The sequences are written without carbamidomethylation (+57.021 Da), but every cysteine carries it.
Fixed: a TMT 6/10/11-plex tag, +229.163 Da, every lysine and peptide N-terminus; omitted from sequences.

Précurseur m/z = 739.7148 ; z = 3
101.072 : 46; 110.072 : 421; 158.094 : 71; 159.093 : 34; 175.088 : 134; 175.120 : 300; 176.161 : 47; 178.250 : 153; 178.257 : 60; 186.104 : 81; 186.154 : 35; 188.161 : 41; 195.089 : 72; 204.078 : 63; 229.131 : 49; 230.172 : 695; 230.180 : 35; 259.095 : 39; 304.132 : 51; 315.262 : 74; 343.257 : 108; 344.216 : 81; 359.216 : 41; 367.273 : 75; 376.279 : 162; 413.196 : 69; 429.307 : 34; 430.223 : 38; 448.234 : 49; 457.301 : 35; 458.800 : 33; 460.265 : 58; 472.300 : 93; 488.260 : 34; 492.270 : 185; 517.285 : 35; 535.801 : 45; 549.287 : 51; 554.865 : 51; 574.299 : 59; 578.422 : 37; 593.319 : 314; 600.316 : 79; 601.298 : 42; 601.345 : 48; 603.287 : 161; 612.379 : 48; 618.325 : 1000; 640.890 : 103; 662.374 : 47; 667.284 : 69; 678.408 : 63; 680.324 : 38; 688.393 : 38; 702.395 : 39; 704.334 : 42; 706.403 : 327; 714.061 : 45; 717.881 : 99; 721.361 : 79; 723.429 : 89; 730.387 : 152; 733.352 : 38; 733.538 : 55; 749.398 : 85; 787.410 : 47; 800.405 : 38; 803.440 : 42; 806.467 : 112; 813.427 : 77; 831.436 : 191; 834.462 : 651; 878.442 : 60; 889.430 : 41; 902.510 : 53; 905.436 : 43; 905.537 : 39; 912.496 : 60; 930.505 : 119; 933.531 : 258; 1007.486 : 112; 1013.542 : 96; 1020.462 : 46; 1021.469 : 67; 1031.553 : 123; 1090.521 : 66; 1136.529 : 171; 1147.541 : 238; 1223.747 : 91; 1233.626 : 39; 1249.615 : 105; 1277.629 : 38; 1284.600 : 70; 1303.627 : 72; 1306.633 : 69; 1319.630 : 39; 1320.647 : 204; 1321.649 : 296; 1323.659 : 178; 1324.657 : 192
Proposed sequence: FDTLQVHGGQTADPTTGSR
Assignment confidence: 0.99
Modifications: only the fixed ones; Precursor error: +9.1 ppm; Backbone bonds with an ion: 11 of 18; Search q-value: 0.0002; Protein: O-acetylhomoserine/O-acetylserine sulfhydrylase (Dhaf_1146, B8G0Z0); Neutral mass: 2216.123 Da; Order not fixed by the main ion series: F1-D2, G9-Q10, T11-A12, P14-S18
Peak annotations:
mz,ion
101.072,immonium Q
110.072,immonium H
158.094,y1-NH3+
175.120,y1+
230.172,intact tag
492.270,b2+
535.801,b7++
593.319,b3+
600.316,y6-H2O+
601.298,y6-NH3+
618.325,y6+
678.408,a4+
688.393,b4-H2O+
706.403,b4+
733.352,y7+
800.405,b13++
806.467,a5+
834.462,b5+
905.436,y9+
905.537,a6+
933.531,b6+
1090.521,y11+
1147.541,y12+
1284.600,y13+

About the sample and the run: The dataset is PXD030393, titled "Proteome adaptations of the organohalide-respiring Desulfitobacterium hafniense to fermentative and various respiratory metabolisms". Source organism: Desulfitobacterium hafniense DCB-2. Sample conditions: strain: DCB-2; material: cells; extract: OFF-Gel peptide fraction; fraction: 01. Proteins were subjected to digestion with trypsin. Peptides were fragmented with HCD and the spectra were recorded on Orbitrap Fusion Lumos.